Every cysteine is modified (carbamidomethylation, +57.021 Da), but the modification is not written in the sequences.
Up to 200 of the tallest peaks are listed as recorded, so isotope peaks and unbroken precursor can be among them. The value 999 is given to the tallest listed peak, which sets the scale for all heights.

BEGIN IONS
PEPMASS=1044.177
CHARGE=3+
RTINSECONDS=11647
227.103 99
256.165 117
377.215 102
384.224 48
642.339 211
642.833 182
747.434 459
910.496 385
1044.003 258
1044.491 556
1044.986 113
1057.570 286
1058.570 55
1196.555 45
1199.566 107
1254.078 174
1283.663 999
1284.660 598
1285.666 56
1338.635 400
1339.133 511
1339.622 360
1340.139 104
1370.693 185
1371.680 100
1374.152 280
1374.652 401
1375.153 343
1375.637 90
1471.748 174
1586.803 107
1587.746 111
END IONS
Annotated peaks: 377.215 y3 +TTR, 747.434 y7, 910.496 y8 +Y, 1057.570 y9 +F, 1283.663 y11 +PE, 642.339 y11²⁺, 1370.693 y12 +S, 1471.748 y13 +T, 1338.635 y23²⁺, 1374.152 y24²⁺ +A, 256.165 b3 +ALA, 384.224 b4 +Q, 227.103 int. PE, 1058.570 y9 13C, 1284.660 y11 13C, 1285.666 y11 13C2, 1339.133 y23²⁺ 13C, 1374.652 y24²⁺ 13C, 1375.153 y24²⁺ 13C2
Top hit: ALAQAGLDYYNHNLDTSPEFYGSIITTR
Reliability: 90%
Bond coverage: 10 of 27 | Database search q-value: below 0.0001 | Protein: Biotin synthase (bioB, Q88QX2) | Protein positions: 147-174 | Organism: Pseudomonas putida | Neutral mass: 3129.509 Da | Order taken from the database: A1-A3, G6-D15, P18-E19, G22-I25, T26-R28

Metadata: Species: Pseudomonas putida KT2440. Sample conditions: strain: PaW85 (KT2440 isogenic); material: whole cells; genotype: truA deletion; medium: M9 glucose + casamino acids; time: mid-log phase. Protease used: trypsin. For these measurements the instrument was LTQ Orbitrap XL.